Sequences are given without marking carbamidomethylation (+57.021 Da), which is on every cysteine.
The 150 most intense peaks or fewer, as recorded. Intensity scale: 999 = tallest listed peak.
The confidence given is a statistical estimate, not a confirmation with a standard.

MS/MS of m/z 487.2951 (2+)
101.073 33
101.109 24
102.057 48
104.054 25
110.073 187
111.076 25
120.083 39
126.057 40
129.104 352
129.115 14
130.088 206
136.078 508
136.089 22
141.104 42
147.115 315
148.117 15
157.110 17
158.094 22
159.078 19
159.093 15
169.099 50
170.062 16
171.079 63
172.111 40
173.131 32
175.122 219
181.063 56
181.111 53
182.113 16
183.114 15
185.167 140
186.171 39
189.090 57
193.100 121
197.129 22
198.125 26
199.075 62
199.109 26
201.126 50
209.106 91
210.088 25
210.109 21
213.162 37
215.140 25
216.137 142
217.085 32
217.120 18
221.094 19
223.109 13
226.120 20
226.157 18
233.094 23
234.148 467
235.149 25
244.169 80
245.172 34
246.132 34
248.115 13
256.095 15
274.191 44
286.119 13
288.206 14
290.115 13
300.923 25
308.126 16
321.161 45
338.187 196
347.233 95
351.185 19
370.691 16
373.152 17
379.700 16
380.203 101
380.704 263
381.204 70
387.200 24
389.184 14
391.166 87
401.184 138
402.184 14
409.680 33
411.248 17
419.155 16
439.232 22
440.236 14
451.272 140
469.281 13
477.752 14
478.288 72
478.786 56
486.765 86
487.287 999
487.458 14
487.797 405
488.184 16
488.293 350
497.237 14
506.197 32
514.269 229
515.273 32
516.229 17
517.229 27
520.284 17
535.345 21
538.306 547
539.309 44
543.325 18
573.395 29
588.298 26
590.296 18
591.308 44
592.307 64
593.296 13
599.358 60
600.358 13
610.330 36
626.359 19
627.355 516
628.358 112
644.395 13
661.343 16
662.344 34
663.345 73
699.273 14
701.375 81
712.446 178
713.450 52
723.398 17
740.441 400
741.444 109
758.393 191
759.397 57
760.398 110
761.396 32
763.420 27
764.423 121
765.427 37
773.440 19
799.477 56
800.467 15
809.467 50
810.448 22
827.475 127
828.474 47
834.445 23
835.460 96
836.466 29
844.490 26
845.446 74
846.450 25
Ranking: {"REDLLLSK": "99%"}
Modified residues: none; Molecular formula: C42H76N12O14; Calculated mass: 972.5604 Da; Error: +15.6 ppm; Intensity explained: 34%; Backbone bonds with an ion: 5 of 7; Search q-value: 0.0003; Organism: Brochothrix thermosphacta; Residues the ladder does not order: R1-D3
Annotation: 627.355 [b5]; 234.148 [y2]; 740.441 [b6]; 129.104 [y1-H2O]; 147.115 [y1]; 514.269 [b4]; 130.088 [y1-NH3]; 712.446 [a6]; 216.137 [y2-H2O]; 401.184 [b3]; 827.475 [b7]; 628.358 [b5 M+1]; 741.444 [b6 M+1]; 347.233 [y3]; 478.288 [p-H2O++]; 599.358 [a5]; 799.477 [a7]; 478.786 [p-H2O++ M+1]; 713.450 [a6 M+1]; 809.467 [b7-H2O]; 102.057 [imm(E)]; 828.474 [b7 M+1]; 610.330 [b5-NH3]; 515.273 [b4 M+1]; 235.149 [y2 M+1]; 101.109 [imm(K)]; 810.448 [b7-NH3]; 217.120 [y2-NH3]; 148.117 [y1 M+1]; 129.115 [a1]; 497.237 [b4-NH3]; 402.184 [b3 M+1]; 600.358 [a5 M+1]
Probable co-eluting peptide: ESGYSIYR (2+, m/z 487.74): 175.122 [y1]; 217.085 [b2]; 338.187 [y2]; 451.272 [y3]; 538.306 [y4]; 701.375 [y5]; 758.393 [y6]

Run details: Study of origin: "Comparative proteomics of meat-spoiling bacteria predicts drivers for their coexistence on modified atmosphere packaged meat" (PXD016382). Conditions of this sample: material: bacterial cells; medium: meat simulation medium; time: exponential growth phase. Protein digestion was performed with trypsin. Acquired on Q Exactive HF-X with HCD.